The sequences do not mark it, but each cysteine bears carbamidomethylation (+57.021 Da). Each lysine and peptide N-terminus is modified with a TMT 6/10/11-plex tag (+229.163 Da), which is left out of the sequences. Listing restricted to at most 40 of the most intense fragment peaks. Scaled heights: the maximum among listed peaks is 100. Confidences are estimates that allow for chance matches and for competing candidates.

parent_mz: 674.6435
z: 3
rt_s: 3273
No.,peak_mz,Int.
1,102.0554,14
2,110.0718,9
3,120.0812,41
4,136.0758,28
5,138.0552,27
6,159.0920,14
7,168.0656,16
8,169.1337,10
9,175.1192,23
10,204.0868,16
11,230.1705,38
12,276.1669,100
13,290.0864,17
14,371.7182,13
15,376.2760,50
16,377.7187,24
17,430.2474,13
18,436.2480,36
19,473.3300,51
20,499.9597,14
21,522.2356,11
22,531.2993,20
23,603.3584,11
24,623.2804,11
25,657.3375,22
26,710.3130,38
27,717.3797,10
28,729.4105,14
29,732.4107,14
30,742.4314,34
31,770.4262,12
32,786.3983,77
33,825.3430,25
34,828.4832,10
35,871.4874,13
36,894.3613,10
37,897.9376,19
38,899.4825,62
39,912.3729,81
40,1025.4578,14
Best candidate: AETWS(+79.97)LLSDSTMDTR - almost certain, 99%
Modified residues: phosphorylation on S5 | Molecular formula: C79[13C]4H134N20[15N]O33PS | Calculated mass: 2020.9016 Da | Precursor mass error: +3.5 ppm | Backbone bonds with an ion: 11 of 14 | Measured neutral mass: 2020.909 Da | Stretches of unproven order: A1-E2, S5-L6, M12-D13
Fragment annotation: y1 = 175.1192; y2 = 276.1669; y4 = 522.2356; y5 = 623.2804; y6 = 710.3130; y7 = 825.3430; y8 = 912.3729; y9 = 1025.4578; b2 = 430.2474; b3 = 531.2993; b4 = 717.3797; y8-18 = 894.3613; b5-98 = 786.3983; b6-98 = 899.4825; imm E = 102.0554; imm W = 159.0920; intact tag = 230.1705

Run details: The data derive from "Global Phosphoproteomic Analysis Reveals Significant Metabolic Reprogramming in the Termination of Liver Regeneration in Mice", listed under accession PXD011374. Species sampled: Mus musculus. Recorded for this sample: material: liver; extract: phosphopeptides (IMAC enrichment). The protease here was trypsin. The peptide ions were fragmented by HCD; the mass spectrometer was Q Exactive Plus.